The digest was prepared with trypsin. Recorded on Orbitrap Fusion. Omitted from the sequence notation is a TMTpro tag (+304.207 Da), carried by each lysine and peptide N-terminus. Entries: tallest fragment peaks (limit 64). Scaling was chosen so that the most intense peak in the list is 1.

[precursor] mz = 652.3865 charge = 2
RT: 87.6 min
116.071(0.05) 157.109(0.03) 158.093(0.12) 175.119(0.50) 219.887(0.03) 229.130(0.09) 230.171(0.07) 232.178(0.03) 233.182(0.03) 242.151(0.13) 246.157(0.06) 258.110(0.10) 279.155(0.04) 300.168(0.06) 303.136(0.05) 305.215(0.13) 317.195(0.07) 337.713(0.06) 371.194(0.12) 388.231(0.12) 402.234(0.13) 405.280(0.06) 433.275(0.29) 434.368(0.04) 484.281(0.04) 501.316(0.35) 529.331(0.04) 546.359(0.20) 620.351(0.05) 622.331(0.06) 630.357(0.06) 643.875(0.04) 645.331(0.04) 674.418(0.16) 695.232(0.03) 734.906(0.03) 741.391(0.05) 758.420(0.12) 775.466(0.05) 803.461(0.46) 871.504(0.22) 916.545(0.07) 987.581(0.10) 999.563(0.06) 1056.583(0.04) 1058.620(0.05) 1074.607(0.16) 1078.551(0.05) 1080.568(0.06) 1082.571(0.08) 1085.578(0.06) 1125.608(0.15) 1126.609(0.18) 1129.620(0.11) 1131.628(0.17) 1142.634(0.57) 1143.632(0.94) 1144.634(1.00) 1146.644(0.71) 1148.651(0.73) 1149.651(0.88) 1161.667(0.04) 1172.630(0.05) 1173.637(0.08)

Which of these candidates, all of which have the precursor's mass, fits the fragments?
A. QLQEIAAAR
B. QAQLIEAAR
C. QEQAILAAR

Best fit: A
b and y ions matched: 15 for A, 7 for B and 7 for C.

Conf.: 99%
Identified fragments: y1-H2O at 157.109, y1-NH3 at 158.093, y1 at 175.119, y2-NH3 at 229.130, y2 at 246.157, y3-NH3 at 300.168, intact tag at 305.215, y3 at 317.195, internal LQE at 371.194, y4 at 388.231, a1 at 405.280, b1 at 433.275, internal LQEI at 484.281, y5 at 501.316, b2-NH3 at 529.331, b2 at 546.359, y6 at 630.357, precursor-NH3++ at 643.875, b3 at 674.418, y7-NH3 at 741.391, y7 at 758.420, a4 at 775.466, b4 at 803.461, y8 at 871.504, b5 at 916.545, b6 at 987.581, b7 at 1058.620